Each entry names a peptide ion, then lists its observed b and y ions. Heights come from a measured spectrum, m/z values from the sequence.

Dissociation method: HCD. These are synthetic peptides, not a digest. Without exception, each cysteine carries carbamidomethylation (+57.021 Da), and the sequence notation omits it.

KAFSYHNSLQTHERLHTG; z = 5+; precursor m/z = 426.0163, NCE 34
177.087|711 y2
195.115|127 y5 3+
200.139|143 b2
214.119|41 y4 2+
314.146|235 y3
317.498|74 y8 3+
356.690|72 y6 2+
367.685|260 b6 2+
424.706|667 b7 2+
425.220|999 y7 2+
434.240|159 b4
468.222|784 b8 2+
475.744|705 y8 2+
510.590|251 y13 3+
539.773|114 y9 2+
583.331|198 y5
593.956|153 y15 3+
597.303|190 b5
639.831|109 y11 2+
642.978|78 y16 3+
696.853|168 y12 2+
712.374|332 y6
734.362|161 b6
765.382|170 y13 2+
849.433|151 y7
850.419|68 b14 2+
950.480|115 y8

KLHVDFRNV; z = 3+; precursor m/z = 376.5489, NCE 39
118.086|62 y1
190.126|25 b3 2+
232.129|75 y2
242.186|55 b2
297.174|5 b5 2+
370.708|9 b6 2+
375.201|4 y6 2+
379.245|163 b3
388.230|156 y3
443.730|175 y7 2+
500.272|25 y8 2+
535.299|999 y4
593.341|4 b5
650.326|565 y5
740.409|6 b6
749.394|217 y6
886.453|16 y7

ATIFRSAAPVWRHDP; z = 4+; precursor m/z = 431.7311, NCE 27
116.071|568 y1
173.092|222 b2
231.098|144 y2
374.211|52 b7 2+
431.227|402 y11 3+
453.733|323 y7 2+
480.249|607 y12 3+
517.944|999 y13 3+
524.258|73 y4
551.627|527 y14 3+
710.337|279 y5
719.871|224 y12 2+
747.410|185 b13 2+
747.415|185 b7
809.405|80 y6
906.458|73 y7

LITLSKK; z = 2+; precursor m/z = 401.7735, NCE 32
147.113|223 y1
227.175|183 b2
275.208|124 y2
288.689|37 y5 2+
328.223|24 b3
345.231|19 y6 2+
362.240|278 y3
475.324|140 y4
576.372|999 y5
689.456|193 y6